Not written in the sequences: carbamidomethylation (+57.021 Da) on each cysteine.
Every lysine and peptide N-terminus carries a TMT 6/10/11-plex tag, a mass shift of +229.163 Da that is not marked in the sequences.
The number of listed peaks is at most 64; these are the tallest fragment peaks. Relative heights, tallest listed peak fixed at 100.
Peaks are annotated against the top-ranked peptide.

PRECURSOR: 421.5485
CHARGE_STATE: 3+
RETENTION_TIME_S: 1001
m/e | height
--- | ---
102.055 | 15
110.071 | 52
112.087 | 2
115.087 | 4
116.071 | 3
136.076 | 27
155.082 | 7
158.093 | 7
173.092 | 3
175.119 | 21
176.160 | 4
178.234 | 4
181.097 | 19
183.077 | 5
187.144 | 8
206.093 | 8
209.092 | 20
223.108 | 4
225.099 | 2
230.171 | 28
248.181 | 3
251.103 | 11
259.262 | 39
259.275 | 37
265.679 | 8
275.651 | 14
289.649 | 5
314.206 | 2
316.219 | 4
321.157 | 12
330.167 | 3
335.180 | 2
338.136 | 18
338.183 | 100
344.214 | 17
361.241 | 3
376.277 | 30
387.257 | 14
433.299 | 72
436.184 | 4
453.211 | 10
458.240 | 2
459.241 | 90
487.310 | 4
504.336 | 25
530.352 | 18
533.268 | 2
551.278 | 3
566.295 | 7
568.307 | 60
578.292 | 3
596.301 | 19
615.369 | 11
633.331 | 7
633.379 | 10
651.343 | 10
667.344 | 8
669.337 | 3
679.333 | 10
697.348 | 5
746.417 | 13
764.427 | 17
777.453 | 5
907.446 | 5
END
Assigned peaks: 338.183 y2+; 459.241 b2+; 568.307 a3+; 110.071 immonium H; 230.171 tag ion; 136.076 immonium Y; 175.119 y1+; 596.301 b3+; 344.214 b1+; 321.157 y2-NH3+; 679.333 b4-H2O+; 453.211 y3+; 667.344 y5+; 158.093 y1-NH3+; 566.295 y4+; 697.348 b4+; 289.649 b3-H2O++; 907.446 b6-H2O+; 316.219 a1+; 436.184 y3-NH3+; 578.292 b3-H2O+; 330.167 internal TID; 112.087 immonium R-NH3
Top candidate: NDHTIDYR [firm]
Bonds covered: 7 of 7 | Source protein: Phenolic acid decarboxylase PadC (padC, O07006) | Protein positions: 25-32 | Order not fixed by the main ion series: none

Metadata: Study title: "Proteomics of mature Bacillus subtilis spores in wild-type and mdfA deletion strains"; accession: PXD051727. Biological source: Bacillus subtilis PY79. The digestion used trypsin. These spectra were measured on Orbitrap Fusion.